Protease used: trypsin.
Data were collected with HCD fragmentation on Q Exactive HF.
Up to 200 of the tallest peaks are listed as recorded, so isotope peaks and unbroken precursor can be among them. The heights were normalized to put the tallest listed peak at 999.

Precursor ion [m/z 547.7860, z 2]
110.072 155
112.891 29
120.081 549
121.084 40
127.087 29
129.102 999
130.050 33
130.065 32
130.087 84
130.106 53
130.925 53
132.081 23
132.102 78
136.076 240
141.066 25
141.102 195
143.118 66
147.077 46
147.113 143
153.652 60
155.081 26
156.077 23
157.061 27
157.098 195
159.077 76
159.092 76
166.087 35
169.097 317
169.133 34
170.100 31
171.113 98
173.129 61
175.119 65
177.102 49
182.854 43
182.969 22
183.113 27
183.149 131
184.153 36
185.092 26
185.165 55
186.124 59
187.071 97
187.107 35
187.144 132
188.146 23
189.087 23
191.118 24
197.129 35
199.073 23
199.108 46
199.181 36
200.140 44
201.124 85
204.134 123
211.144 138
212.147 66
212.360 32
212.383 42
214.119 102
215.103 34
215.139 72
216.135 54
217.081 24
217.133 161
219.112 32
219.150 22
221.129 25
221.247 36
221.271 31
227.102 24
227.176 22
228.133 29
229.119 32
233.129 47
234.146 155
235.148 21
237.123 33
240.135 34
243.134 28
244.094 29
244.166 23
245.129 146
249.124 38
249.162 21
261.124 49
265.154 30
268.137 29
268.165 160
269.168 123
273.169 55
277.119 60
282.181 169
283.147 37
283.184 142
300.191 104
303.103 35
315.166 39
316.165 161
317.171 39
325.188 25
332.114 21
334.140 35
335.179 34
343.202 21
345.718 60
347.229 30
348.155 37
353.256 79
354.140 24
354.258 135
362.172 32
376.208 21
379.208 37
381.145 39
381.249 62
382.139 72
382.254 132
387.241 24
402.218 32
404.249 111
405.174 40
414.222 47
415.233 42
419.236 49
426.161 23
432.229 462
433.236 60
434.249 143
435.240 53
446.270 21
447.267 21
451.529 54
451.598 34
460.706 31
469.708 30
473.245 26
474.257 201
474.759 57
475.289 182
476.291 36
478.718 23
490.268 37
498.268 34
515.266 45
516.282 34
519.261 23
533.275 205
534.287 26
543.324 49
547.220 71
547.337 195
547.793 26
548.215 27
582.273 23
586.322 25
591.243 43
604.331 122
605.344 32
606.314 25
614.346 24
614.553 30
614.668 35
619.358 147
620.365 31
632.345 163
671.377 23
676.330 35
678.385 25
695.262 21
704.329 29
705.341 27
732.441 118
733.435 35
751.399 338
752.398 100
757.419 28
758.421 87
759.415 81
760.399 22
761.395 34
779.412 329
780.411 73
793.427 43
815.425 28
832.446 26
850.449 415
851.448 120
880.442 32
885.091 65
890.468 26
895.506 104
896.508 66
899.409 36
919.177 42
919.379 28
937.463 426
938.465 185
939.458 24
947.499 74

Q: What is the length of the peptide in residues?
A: A total of 10 residues.

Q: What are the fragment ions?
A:
y1	147.113
y2	204.134
y3	335.179
y4	432.229
y5	533.275
y6	632.345
y7	779.412
y8	850.449
y9	947.499
y9++	474.257
b2	245.129
b3	316.165
b7	760.399
y1-H2O	129.102
y1-NH3	130.087
y2-H2O	186.124
y2-NH3	187.107
y5-H2O	515.266
y7-H2O	761.395
y8-H2O	832.446
a2	217.133
prec++	547.793
int(PAFV)	415.233
int(PAFVT)	516.282
immonium F	120.081
immonium F isotope	121.084
b3 isotope	317.171
y4 isotope	433.236
y9++ isotope	474.759
y7 isotope	780.411
y8 isotope	851.448

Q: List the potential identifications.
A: FPAFVTPMGK
Certainty: 90%